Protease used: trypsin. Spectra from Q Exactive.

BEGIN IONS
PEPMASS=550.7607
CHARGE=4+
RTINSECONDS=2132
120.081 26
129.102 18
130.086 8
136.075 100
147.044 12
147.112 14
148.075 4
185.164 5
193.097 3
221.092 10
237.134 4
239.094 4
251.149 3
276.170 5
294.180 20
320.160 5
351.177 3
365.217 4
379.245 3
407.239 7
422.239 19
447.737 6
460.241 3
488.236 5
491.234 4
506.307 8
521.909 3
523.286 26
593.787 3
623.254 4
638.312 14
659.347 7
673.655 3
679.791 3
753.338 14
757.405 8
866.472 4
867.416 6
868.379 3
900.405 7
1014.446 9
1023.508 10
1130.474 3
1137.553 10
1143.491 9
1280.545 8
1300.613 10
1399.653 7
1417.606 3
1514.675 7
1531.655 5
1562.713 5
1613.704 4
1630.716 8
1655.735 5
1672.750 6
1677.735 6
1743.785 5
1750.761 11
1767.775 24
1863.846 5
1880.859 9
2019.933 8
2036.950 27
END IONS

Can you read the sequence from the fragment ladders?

The precursor m/z of 550.7607 at charge 4+ translates to a neutral mass of 2199.014 Da.

y series, read from the C-terminus, beginning at water plus a proton (19.018):
y1 147.112: +128.094 = K
y2 294.180: +147.068 = F
y3 365.217: +71.037 = A
y4 422.239: +57.022 = G
y5 523.286: +101.047 = T
y6 638.312: +115.026 = D
y7 753.338: +115.026 = D
y8 900.405: +147.067 = F
y9 1014.446: +114.041 = N
y10 1143.491: +129.045 = E
y11 1280.545: +137.054 = H
y12 1417.606: +137.061 = H
y13 1531.655: +114.049 = N
y14 1630.716: +99.061 = V
y15 1767.775: +137.059 = H
y16 1880.859: +113.084 = L/I
y? 2036.950: +156.091 = a gap that could be R, or G + V
Remaining mass between the last y ion and MH+: 163.07 = Y

b ions, from the N-terminus, starting at a proton (1.007):
b2 221.092: +220.085 = a gap that could be G + Y
b3 320.160: +99.068 = V
b? 1300.613: +980.453 = an unassigned stretch
b? 1562.713: +262.100 = a gap that could be D + F, or M + M
b? 1677.735: +115.022 = D

From b 221.092, y 2036.950 and the neutral mass: 57.01 = G

Result: YGVIHVNHHENFDDTGAFK, 2199.013 Da (calculated). These steps cannot tell L from I.

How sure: 0.99
Peak assignments:
147.112 y1
294.180 y2
365.217 y3
422.239 y4
523.286 y5
638.312 y6
753.338 y7
900.405 y8
1014.446 y9
1143.491 y10
1280.545 y11
1417.606 y12
1531.655 y13
1630.716 y14
1767.775 y15
1880.859 y16
2036.950 y18
221.092 b2
320.160 b3
593.787 b10(2+)
1300.613 b11
1562.713 b13
1677.735 b14
129.102 y1-H2O
130.086 y1-NH3
276.170 y2-H2O
1613.704 y14-NH3
1750.761 y15-NH3
1863.846 y16-NH3
2019.933 y18-NH3
193.097 a2
237.134 int HV
251.149 int IH
351.177 int HVN
407.239 int GVIH
488.236 int HVNH
120.081 immonium F
136.075 immonium Y